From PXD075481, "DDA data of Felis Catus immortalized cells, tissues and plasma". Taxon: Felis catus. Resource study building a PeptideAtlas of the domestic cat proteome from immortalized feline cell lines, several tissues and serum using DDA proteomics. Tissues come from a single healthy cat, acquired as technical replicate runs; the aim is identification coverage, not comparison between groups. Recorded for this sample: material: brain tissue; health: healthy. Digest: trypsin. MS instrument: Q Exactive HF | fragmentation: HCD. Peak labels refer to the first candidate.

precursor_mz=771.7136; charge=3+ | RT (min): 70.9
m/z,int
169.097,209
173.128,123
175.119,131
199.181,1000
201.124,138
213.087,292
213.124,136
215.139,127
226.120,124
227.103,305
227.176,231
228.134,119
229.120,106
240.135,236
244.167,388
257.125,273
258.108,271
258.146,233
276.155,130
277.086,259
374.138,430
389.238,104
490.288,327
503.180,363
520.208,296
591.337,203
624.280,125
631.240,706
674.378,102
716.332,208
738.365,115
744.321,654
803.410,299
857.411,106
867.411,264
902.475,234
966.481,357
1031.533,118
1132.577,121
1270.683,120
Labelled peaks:
- 199.181: a2
- 227.176: b2
- 258.146: y2-H2O
- 276.155: y2
- 374.138: int PEM[Oxidation]
- 389.238: y3
- 490.288: y4
- 503.180: int PEM[Oxidation]E
- 591.337: y5
- 631.240: int PEM[Oxidation]EQ
- 738.365: y6
- 744.321: int PEM[Oxidation]EQI
- 803.410: y7-CH4SO
- 857.411: b7
- 867.411: y7
- 966.481: y8
- 1132.577: y10-CH4SO
Best hit: LIPEM[Oxidation]EQIFTEVEM[Oxidation]TTLEK (firm)
Chemical formula: C101H165N21O36S2
Mass error: +1.0 ppm
Matched intensity: 56%
Stretches of unproven order: P3-Q7, I8-E11, E18-K19